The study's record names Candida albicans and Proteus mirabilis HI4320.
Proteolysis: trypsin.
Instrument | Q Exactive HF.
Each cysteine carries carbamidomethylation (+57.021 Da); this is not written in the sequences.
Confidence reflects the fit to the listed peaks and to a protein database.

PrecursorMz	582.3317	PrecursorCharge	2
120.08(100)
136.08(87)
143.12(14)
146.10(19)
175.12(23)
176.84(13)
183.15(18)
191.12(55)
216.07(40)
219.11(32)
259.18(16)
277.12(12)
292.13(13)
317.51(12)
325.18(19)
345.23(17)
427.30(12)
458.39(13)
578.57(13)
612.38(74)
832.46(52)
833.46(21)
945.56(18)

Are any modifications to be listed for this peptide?
No modification to report.

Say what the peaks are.
120.08,immonium F
136.08,immonium Y
175.12,y1
191.12,a2
219.11,b2
325.18,internal PIGG
345.23,y3
612.38,y6
832.46,y8
945.56,y9

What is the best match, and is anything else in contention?
AFLGYPIGGIR
Match confidence: very high, 99%

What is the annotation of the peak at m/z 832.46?
Ion y8 is the peak at m/z 832.46: the last 8 residues (GYPIGGIR), charge 1+.

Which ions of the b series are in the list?
b2.